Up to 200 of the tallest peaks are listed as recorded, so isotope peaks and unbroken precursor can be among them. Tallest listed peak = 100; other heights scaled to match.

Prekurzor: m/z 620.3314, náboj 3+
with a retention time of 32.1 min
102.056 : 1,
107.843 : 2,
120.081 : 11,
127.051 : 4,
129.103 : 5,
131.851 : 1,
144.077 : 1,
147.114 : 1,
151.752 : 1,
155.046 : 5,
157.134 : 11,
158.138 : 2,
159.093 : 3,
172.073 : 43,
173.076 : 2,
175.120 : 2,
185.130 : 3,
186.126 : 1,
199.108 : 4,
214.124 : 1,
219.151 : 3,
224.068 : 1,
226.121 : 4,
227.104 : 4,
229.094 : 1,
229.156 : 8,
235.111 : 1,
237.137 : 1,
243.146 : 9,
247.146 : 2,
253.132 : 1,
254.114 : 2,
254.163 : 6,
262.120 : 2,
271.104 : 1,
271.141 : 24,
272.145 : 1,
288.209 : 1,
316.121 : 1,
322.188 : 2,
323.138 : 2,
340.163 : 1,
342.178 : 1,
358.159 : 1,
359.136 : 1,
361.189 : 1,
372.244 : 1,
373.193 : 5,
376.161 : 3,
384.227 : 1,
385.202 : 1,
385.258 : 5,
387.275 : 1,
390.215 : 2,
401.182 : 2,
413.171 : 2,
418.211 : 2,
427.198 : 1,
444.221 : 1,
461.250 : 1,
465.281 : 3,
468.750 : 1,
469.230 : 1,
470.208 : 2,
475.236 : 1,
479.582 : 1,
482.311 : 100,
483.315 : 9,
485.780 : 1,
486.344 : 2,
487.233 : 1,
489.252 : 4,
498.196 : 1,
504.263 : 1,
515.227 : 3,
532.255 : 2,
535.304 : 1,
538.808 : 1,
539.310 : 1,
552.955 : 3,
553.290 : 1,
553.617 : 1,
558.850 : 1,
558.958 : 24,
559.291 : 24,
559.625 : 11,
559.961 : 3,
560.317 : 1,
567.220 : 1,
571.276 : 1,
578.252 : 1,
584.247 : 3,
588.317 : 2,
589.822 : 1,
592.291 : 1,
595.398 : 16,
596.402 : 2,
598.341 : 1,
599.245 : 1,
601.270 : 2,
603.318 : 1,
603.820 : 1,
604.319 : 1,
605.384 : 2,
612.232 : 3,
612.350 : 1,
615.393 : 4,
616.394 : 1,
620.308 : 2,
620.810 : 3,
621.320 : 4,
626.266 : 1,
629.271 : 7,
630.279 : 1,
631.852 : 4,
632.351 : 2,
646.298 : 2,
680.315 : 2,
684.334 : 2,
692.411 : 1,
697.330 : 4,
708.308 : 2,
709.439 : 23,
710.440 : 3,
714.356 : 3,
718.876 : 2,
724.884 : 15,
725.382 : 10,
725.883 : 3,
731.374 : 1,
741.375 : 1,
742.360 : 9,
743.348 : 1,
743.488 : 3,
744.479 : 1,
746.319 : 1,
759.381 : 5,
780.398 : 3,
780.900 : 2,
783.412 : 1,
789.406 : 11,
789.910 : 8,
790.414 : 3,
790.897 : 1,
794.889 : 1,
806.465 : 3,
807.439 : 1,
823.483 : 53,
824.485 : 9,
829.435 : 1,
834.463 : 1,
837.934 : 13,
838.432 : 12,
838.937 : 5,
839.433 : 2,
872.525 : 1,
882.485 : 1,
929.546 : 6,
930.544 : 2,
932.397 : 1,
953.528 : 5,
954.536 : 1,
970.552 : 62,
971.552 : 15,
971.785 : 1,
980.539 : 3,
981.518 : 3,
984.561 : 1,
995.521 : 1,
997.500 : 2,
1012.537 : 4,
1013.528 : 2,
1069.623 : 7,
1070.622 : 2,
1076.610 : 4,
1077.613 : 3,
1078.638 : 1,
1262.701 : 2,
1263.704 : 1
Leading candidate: ALPEGEWFGEKEVVLR - 0.99
PTMs: none; Elemental formula: C86H131N21O25; Calculated monoisotopic mass: 1857.9625 Da; Mass error: +5.3 ppm; Matched intensity: 27%; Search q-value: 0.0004; Termini: one end was not made by the enzyme; Order not shown by the fragments: A1-L2, G5-E6
Peak labels:
m/z 102.06: immonium E
m/z 120.08: immonium F
m/z 157.13: a2
m/z 158.14: a2 isotope
m/z 159.09: immonium W
m/z 175.12: y1
m/z 185.13: b2
m/z 288.21: y2
m/z 372.24: y6++
m/z 387.28: y3
m/z 465.28: y8++
m/z 486.34: y4
m/z 538.81: y9++
m/z 539.31: y9++ isotope
m/z 558.96: y14+++
m/z 559.29: y14+++ isotope
m/z 559.63: y14+++ 2nd isotope
m/z 559.96: y14+++ 3rd isotope
m/z 615.39: y5
m/z 616.39: y5 isotope
m/z 631.85: y10++
m/z 632.35: y10++ isotope
m/z 724.88: y12++
m/z 725.38: y12++ isotope
m/z 725.88: y12++ 2nd isotope
m/z 743.49: y6
m/z 780.40: y13-H2O++
m/z 780.90: y13-H2O++ isotope
m/z 789.41: y13++
m/z 789.91: y13++ isotope
m/z 790.41: y13++ 2nd isotope
m/z 837.93: y14++
m/z 838.43: y14++ isotope
m/z 838.94: y14++ 2nd isotope
m/z 839.43: y14++ 3rd isotope
m/z 872.53: y7
m/z 929.55: y8
m/z 930.54: y8 isotope
m/z 1076.61: y9
m/z 1077.61: y9 isotope
m/z 1262.70: y10
m/z 1263.70: y10 isotope

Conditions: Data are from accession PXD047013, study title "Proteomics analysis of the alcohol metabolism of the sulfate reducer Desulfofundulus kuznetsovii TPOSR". The sample originates from Desulfofundulus sp. TPOSR. Experimental condition: strain: TPOSR (DSM 110707); genome: GCF_011393055.1; material: cells; time: mid-exponential phase. Enzyme: trypsin. Spectra were recorded on Orbitrap Exploris 480 using HCD fragmentation.